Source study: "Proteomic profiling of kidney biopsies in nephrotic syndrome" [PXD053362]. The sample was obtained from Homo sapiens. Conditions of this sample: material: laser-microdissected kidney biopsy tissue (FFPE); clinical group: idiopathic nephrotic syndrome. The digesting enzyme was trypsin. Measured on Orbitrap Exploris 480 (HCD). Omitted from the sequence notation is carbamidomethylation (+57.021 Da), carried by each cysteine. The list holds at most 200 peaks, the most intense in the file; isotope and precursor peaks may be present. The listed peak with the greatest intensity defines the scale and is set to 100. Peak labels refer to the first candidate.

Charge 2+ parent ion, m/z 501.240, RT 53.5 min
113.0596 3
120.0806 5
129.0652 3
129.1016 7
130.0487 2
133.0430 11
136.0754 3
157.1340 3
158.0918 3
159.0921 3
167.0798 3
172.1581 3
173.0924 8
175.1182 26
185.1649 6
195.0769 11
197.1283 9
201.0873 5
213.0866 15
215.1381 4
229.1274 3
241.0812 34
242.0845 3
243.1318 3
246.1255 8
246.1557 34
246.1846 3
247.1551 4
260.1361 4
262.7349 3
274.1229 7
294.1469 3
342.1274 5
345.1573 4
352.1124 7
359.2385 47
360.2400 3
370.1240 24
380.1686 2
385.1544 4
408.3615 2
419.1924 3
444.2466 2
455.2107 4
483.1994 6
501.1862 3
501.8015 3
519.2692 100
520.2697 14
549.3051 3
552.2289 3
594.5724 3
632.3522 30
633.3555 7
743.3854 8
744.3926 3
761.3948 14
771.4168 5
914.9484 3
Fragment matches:
y4	519.2692
y3	359.2385
b2	241.0812
y2	246.1557
y5	632.3522
y1	175.1182
b3	370.1240
a2	213.0866
y6	761.3948
y4 iso1	520.2697
imm. C(cam)	133.0430
y6-H2O	743.3854
LC-CO internal	246.1255
y5 iso1	633.3555
LC internal	274.1229
b3-H2O	352.1124
a3	342.1274
EL-CO internal	215.1381
y4++	260.1361
CLA internal	345.1573
EL internal	243.1318
y2-NH3	229.1274
b2 iso1	242.0845
y6-H2O iso1	744.3926
y1-NH3	158.0918
y3 iso1	360.2400
Candidate: [Gln->pyro-Glu]-QEELCLAR - confident
Calculated monoisotopic mass: 1000.4648 Da | Share of listed intensity explained: 76% | Bonds covered: 6 of 7 | Protein match: Retinol-binding protein 4 (RBP4, P02753) | Precursor neutral mass: 1000.465 Da | Stretches of unproven order: Q1-E2